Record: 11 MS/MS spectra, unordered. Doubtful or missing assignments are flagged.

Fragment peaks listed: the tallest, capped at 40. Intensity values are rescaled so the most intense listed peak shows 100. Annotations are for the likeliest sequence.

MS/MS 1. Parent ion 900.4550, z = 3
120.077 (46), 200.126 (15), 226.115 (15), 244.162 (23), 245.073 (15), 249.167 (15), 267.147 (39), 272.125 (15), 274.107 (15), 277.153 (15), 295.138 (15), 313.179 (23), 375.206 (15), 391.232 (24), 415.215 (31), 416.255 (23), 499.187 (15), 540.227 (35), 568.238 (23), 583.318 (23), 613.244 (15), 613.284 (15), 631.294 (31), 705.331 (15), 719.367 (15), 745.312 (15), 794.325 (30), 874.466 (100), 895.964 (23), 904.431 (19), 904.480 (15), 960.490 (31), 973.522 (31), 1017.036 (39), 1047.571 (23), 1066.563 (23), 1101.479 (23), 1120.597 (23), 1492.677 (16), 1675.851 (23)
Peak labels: {"y2": 244.162, "y3": 391.232, "y7": 874.466, "y8": 973.522, "y9": 1120.597, "y17 2+": 895.964, "y18 2+": 960.490, "y19 2+": 1017.036, "y20 2+": 1066.563, "b5": 568.238, "a2": 267.147}
Proposed peptide: FFSDAVIEGLASDGGLFVPEKEFPK
Est. probability: 90%
Theoretical neutral mass: 2698.3530 Da
Share of listed intensity explained: 39%
Residues whose order the peaks leave open: F1-A5, G9-L16, P19-E22, P24-K25

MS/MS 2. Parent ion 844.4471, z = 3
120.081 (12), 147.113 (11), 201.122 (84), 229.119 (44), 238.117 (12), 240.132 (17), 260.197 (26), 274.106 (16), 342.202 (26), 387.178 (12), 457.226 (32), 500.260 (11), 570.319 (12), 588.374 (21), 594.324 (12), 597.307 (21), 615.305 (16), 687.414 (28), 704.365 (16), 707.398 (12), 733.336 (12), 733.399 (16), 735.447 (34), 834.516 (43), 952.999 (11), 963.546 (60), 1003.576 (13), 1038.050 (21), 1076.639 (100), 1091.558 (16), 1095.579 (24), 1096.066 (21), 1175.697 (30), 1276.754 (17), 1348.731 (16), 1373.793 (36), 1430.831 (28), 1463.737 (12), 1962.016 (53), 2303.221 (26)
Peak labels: {"y1": 147.113, "y2": 260.197, "y6": 687.414, "y9": 1091.558, "y11": 1348.731, "y16 2+": 952.999, "y17": 1962.016, "y18 2+": 1038.050, "y19 2+": 1095.579, "y20": 2303.221, "b2": 229.119, "b3": 342.202, "b4": 457.226, "b5": 570.319, "a2": 201.122, "internal-GTD": 274.106, "imm. F": 120.081}
Proposed peptide: DILDIGTDILNKEEQFQEAVLK
Est. probability: 90%
Theoretical neutral mass: 2530.3166 Da
Share of listed intensity explained: 45%
Residues whose order the peaks leave open: D1-I2, T7-N11, K12-E13, E14-F16, Q17-V20

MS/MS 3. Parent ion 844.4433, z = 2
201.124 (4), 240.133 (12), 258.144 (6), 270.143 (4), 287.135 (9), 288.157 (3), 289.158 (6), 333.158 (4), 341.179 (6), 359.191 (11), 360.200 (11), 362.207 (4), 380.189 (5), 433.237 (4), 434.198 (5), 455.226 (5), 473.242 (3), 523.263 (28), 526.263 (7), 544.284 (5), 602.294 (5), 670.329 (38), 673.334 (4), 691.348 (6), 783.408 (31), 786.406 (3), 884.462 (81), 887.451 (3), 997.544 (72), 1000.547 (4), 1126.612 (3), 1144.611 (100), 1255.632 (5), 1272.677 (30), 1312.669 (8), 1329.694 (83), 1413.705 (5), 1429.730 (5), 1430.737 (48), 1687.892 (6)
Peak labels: {"y2": 289.158, "y3": 360.200, "y4": 523.263, "y5": 670.329, "y6": 783.408, "y7": 884.462, "y8": 997.544, "y9": 1144.611, "y10": 1272.677, "y11": 1329.694, "y12": 1430.737, "b3": 258.144, "b4": 359.191, "b7": 691.348, "y9-H2O": 1126.612, "y10-NH3": 1255.632, "y11-NH3": 1312.669, "y12-NH3": 1413.705, "b3-H2O": 240.133, "b4-H2O": 341.179, "b6-H2O": 526.263, "b7-H2O": 673.334, "b8-H2O": 786.406, "b9-H2O": 887.451, "b10-H2O": 1000.547, "internal-VT": 201.124, "internal-TGQ": 287.135, "internal-GQF": 333.158, "internal-FLT": 362.207}
Proposed peptide: ASVTGQFLTLFYANR
Est. probability: 99%
Theoretical neutral mass: 1686.8730 Da
Share of listed intensity explained: 93%
From protein: Hyaluronidase (SPAM1, A0A8D0XRK2)
Organism: Sus scrofa
Residues whose order the peaks leave open: A1-V3, N14-R15

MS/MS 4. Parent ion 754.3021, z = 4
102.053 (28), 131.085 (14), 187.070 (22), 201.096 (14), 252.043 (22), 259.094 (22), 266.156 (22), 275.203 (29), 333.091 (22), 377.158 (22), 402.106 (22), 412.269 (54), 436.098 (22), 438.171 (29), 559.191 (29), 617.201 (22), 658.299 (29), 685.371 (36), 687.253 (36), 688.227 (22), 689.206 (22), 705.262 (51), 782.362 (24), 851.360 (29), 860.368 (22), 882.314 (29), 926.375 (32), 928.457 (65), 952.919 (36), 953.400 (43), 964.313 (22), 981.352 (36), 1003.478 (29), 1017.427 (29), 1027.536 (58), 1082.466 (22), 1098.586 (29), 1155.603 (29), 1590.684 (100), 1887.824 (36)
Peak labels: {"y2": 275.203, "y3": 412.269, "y5": 685.371, "y7": 928.457, "y8": 1027.536, "y9": 1098.586, "y10": 1155.603, "y13": 1590.684, "y16 2+": 952.919, "y17 2+": 1017.427, "y22 3+": 851.360, "b8": 705.262, "b10": 981.352, "b6-H2O": 559.191, "b7-NH3": 617.201, "b8-H2O": 687.253, "b8-NH3": 688.227, "b10-NH3": 964.313, "internal-EG": 187.070, "internal-EE": 259.094, "internal-C(+57.02)DC(+57.02)": 436.098}
Proposed peptide: TGSC(+57.02)GNGAM(+15.99)EEGEQC(+57.02)DC(+57.02)GAVENC(+57.02)IHKK
Est. probability: 90%
Theoretical neutral mass: 3013.1729 Da
Share of listed intensity explained: 62%
Residues whose order the peaks leave open: T1-G5, N6-A8, M9-E10, G12-Q14, C15-C17, E21-N22, C23-I24

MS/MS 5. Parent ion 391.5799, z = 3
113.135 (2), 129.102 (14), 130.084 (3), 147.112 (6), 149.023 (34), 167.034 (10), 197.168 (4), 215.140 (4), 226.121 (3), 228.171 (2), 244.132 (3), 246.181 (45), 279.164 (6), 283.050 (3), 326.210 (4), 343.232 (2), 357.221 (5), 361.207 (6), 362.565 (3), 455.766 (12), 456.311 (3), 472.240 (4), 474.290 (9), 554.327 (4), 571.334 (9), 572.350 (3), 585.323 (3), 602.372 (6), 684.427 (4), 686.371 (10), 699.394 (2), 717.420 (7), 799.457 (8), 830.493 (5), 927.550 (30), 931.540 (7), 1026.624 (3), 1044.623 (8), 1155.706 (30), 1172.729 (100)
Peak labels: {"y1": 147.112, "y2": 246.181, "y3": 361.207, "y4": 474.290, "y7": 830.493, "y8": 931.540, "y9": 1044.623, "b3": 343.232, "b4": 456.311, "b8": 927.550, "b9": 1026.624, "y1-H2O": 129.102, "y1-NH3": 130.084, "y2-H2O": 228.171, "y6-H2O": 699.394, "b3-NH3": 326.210, "b8-NH3 2+": 455.766, "internal-DKLD": 472.240}
Proposed peptide: KLTLDKLDVK
Est. probability: 99%
Theoretical neutral mass: 1171.7176 Da
Share of listed intensity explained: 39%
Residues whose order the peaks leave open: D5-K6

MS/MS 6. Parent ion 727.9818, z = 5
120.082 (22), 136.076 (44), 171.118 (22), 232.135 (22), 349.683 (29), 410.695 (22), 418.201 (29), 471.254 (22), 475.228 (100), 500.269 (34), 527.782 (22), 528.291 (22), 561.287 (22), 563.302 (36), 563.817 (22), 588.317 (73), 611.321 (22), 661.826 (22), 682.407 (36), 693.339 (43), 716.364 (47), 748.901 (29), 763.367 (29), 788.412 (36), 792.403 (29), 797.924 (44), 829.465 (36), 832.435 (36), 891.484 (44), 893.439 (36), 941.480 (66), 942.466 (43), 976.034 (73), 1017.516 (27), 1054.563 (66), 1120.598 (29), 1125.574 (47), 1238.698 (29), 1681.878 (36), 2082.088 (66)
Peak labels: {"y6": 682.407, "y9": 941.480, "y10": 1054.563, "y10 2+": 527.782, "y11 2+": 563.302, "y12": 1238.698, "y17 2+": 891.484, "b7": 693.339, "b8": 792.403, "b9": 893.439, "b6-H2O": 561.287, "imm. Y": 136.076}
Proposed peptide: HVGDLGNVTAGKDGVATVYIEDSVIALSGDHSIIGR
Est. probability: 90%
Theoretical neutral mass: 3634.8591 Da
Share of listed intensity explained: 31%
Residues whose order the peaks leave open: H1-N7, A10-Y19, I20-V24, S28-D30, H31-R36

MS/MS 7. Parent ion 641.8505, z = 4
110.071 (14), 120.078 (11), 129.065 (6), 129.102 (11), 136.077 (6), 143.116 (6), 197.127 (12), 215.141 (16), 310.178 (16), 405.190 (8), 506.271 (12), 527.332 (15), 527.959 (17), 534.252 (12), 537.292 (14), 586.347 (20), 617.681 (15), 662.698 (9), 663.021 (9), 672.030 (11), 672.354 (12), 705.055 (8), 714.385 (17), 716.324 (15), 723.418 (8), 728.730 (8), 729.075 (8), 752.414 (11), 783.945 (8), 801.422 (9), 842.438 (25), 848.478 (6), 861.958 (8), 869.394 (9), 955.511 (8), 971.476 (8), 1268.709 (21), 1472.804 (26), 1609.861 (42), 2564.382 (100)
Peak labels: {"y2": 310.178, "y6": 714.385, "y7": 842.438, "b5": 527.332, "b12": 1268.709, "b14": 1472.804, "b15": 1609.861, "b15 3+": 537.292, "b17 3+": 617.681, "b18 3+": 672.030, "b19 3+": 705.055, "b20 3+": 728.730, "b21 3+": 752.414, "y1-H2O": 129.102, "b2-NH3 2+": 120.078, "p": 2564.382, "internal-GA": 129.065, "internal-IT": 215.141, "imm. H": 110.071, "imm. Y": 136.077}
Proposed peptide: RVTGIITQGARDFGHIQYVAAYK
Est. probability: 90%
Theoretical neutral mass: 2563.3659 Da
Share of listed intensity explained: 66%
Residues whose order the peaks leave open: R1-I5, I6-D12, F13-G14, Y22-K23

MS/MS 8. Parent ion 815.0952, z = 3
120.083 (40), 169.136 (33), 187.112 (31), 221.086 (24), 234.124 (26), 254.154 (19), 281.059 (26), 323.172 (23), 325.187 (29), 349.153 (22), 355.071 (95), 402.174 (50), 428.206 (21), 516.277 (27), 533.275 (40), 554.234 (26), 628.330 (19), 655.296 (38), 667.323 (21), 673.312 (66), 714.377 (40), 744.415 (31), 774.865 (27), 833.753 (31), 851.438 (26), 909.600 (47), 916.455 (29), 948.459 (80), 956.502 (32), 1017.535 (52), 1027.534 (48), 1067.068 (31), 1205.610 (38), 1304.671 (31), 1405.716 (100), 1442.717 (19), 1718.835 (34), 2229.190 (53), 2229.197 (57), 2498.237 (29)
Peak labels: {"y8": 948.459, "y10": 1205.610, "y11": 1304.671, "y12": 1405.716, "y20": 2229.190, "internal-PVGA": 325.187, "internal-PEDIEA": 655.296, "imm. F": 120.083}
Proposed peptide: DVPVGAIIC(+57.02)ITVEKPEDIEAFK
Est. probability: 60%
Lower-ranked matches: anything else 40%

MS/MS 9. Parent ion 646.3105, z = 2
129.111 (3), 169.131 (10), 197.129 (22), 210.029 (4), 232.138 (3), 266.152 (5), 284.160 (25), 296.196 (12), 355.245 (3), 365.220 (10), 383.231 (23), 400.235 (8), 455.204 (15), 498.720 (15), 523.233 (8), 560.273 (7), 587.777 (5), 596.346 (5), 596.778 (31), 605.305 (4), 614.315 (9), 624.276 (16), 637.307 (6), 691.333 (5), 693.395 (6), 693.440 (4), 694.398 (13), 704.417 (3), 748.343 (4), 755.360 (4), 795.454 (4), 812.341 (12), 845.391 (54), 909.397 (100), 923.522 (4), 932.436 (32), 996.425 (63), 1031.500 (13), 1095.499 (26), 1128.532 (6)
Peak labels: {"y2": 232.138, "y5": 523.233, "y6": 624.276, "y8": 812.341, "y9": 909.397, "y9 2+": 455.204, "y10": 996.425, "y10 2+": 498.720, "y11": 1095.499, "y12 2+": 596.778, "b2": 197.129, "b3": 296.196, "b4": 383.231, "y8-CH4SO": 748.343, "y9-CH4SO": 845.391, "y11-CH4SO": 1031.500, "y12-H2O 2+": 587.777, "b4-H2O": 365.220, "a2": 169.131, "p-CH4SO 2+": 614.315, "p-H2O 2+": 637.307, "internal-PVS-H2O": 266.152, "internal-PVS": 284.160}
Proposed peptide: VPVSPGMTGSM(+15.99)GR
Est. probability: 99%
Theoretical neutral mass: 1290.6060 Da
Share of listed intensity explained: 81%
Residues whose order the peaks leave open: G6-M7, G9-M11, G12-R13

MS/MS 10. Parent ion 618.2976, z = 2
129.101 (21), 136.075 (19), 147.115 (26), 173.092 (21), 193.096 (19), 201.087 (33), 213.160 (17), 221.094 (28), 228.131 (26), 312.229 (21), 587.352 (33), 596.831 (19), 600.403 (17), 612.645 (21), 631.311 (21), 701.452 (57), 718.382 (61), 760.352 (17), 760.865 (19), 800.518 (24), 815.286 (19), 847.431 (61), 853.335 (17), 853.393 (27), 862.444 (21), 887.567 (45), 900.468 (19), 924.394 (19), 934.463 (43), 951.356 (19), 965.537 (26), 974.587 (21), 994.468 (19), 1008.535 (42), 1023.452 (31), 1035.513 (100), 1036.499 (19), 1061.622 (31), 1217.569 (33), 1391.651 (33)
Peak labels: {"y1": 147.115, "y6": 718.382, "y7": 847.431, "y8": 934.463, "y9": 1035.513, "b2": 201.087, "y1-H2O": 129.101, "a2": 173.092}
Proposed peptide: AETSEGNWLTK
Est. probability: 99%
Theoretical neutral mass: 1234.5830 Da
Share of listed intensity explained: 31%
Residues whose order the peaks leave open: A1-E2, G6-T10

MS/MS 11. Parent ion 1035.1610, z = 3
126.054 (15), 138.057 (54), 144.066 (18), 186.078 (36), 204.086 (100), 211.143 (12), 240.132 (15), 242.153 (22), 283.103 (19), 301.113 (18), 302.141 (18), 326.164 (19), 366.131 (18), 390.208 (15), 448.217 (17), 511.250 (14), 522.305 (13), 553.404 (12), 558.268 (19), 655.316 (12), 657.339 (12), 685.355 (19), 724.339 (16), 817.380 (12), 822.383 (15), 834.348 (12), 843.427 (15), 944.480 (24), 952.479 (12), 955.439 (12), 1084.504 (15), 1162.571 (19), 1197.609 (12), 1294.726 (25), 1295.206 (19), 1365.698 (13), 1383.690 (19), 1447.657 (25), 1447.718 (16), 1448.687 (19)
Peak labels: {"y6": 685.355, "y8": 843.427, "y9": 944.480, "y11": 1162.571, "y14": 1447.657, "y14 2+": 724.339, "b3": 301.113, "b5": 511.250, "b9": 955.439, "b3-H2O": 283.103, "b8-H2O": 822.383}
Proposed peptide: EGNPIDTIDLMWLGTPSTM(+15.99)ATSASSHLNK
Est. probability: 90%
Theoretical neutral mass: 3102.4638 Da
Share of listed intensity explained: 25%
Residues whose order the peaks leave open: E1-N3, P4-I5, D6-D9, L10-T15, P16-T18, M19-A20, S22-A23, S24-K29

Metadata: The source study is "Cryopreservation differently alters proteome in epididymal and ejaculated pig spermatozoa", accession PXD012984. The sample was obtained from Sus scrofa domesticus. The sample: material: spermatozoa. Peptides were produced with trypsin as the protease. MS instrument: TripleTOF 5600.